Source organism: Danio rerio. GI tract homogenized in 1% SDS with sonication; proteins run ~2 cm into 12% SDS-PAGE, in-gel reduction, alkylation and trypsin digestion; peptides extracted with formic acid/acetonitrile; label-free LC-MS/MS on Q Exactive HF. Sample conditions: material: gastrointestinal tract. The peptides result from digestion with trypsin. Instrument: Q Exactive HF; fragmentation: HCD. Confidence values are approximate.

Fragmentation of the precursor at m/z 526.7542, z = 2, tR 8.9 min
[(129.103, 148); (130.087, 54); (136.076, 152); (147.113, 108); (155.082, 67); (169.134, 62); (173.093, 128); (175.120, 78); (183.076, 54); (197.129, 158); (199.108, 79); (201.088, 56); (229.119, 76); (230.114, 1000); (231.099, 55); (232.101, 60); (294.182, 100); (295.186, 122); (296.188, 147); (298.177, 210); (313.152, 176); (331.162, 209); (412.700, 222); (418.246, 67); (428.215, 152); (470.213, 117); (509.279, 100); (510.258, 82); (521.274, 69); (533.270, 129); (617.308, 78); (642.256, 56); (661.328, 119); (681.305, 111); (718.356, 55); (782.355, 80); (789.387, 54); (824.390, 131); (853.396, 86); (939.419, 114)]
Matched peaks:
y1 +R: 175.120
y3 +KD: 418.246
y4 +D: 533.270
y5 +Q: 661.328
y6 +Y: 824.390
y6^2: 412.700
y7 +D: 939.419
y7^2: 470.213
b2 +LD: 229.119
imm Y: 136.076
Shortlist:
1) LDYQDKDR: 0.99
Modifications: none
Calculated mass: 1051.4934 Da
Precursor error: +0.4 ppm
Explained intensity: 24%
From protein: Alpha-mannosidase (man2b1, A0A8M2BH83)
Location: 202-209
Order not shown by the fragments: K6-D7
Likely interfering peptide: EAATC(cam)NLM(ox)K (2+), giving y1 147.113, b2 201.088, y4 521.274, y5 681.305, y6 782.355, y7 853.396